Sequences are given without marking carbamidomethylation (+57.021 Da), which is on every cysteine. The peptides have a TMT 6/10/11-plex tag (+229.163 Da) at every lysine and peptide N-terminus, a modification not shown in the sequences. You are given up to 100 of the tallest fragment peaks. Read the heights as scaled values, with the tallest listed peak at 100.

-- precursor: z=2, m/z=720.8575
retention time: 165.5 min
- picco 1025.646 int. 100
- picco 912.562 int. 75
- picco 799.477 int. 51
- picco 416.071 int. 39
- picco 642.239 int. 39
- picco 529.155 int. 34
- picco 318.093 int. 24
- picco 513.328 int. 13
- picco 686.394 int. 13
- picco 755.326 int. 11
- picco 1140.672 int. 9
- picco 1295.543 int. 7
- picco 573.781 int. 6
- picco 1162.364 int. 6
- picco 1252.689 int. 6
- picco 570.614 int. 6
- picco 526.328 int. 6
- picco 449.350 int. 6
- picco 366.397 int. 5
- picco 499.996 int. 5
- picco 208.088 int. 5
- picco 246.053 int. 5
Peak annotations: y3 +DS(+79.97)D at 416.071, y4 +I at 529.155, y5 +L at 642.239, y6 +L at 755.326, b4 at 686.394, b5 +L at 799.477, b6 +L at 912.562, b7 +I at 1025.646, b8 +D at 1140.672, y3-H3PO4 at 318.093
Possible identities:
* LDDLLLIDS(+79.97)D, probability 99%
Modifications: phosphorylation on S9
Monoisotopic mass: 1439.6999 Da
Mass error: +0.3 ppm
Matched intensity: 84%
Backbone bonds with an ion: 5 of 9
Protein's organism: Plasmodium falciparum
Neutral mass: 1439.700 Da

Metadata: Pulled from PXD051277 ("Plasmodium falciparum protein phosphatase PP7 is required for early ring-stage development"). This one is from Plasmodium falciparum 3D7. Sample conditions: strain: 3D7 DiCre PP7-HA:loxP; material: schizonts (saponin-lysed parasite pellet); medium: RPMI 1640 with Albumax II in human erythrocytes; extract: SMOAC phosphopeptide enrichment, basic reversed-phase fractionation; tmt channels: vehicle (DMSO) vs rapamycin-induced PP7 disruption, 5 each; fraction: fraction 4. Proteins were digested with trypsin. Recorded with CID fragmentation (instrument: Orbitrap Eclipse).